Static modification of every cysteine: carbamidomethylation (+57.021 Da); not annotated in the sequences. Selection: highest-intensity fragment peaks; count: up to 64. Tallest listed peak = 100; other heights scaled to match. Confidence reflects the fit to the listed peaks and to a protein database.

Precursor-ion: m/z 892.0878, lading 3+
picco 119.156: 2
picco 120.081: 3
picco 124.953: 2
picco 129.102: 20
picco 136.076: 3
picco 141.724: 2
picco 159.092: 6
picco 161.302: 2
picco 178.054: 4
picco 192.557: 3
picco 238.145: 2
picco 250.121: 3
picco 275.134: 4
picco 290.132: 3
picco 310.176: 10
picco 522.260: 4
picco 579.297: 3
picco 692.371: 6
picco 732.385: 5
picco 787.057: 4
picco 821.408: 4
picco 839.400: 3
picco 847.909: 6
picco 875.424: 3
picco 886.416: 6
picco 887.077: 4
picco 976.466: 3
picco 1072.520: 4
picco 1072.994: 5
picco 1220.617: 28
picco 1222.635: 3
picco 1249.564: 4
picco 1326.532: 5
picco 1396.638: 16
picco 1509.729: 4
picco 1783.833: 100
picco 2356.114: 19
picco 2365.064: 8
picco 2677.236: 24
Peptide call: WMNVGHEDDELKPYVEPLPDYK
Match confidence: 90%
Close rivals: none
Theoretical neutral mass: 2673.2421 Da | Precursor mass error: -0.2 ppm | Intensity explained: 30% | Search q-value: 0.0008 | From protein: Serine/threonine-protein kinase MARK2 (MARK2, Q7KZI7) | Position in protein: 303-324 | Precursor neutral mass: 2673.242 Da
Peak annotations:
| m/z | ion |
|---|---|
| 129.102 | y1-H2O |
| 136.076 | imm Y |
| 159.092 | imm W |
| 290.132 | a2 |
| 310.176 | y2 |
| 522.260 | y4 |
| 732.385 | y6 |
| 886.416 | precursor-NH3(3+) |
| 1072.520 | y18(2+) |
| 1220.617 | y10 |
| 1326.532 | b11 |
| 2365.064 | b20 |

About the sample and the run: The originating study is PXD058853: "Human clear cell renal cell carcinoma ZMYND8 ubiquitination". Organism of origin: Homo sapiens. Conditions of this sample: strain: HEK293T; material: cell lysate immunoprecipitate; genotype: overexpression of tagged ZMYND8, ubiquitin and SPOP. The sample was digested using trypsin. Data were collected on LTQ Orbitrap Elite. These are deconvoluted peaks, so an ion of higher charge, the precursor included, can appear at its 1+ m/z.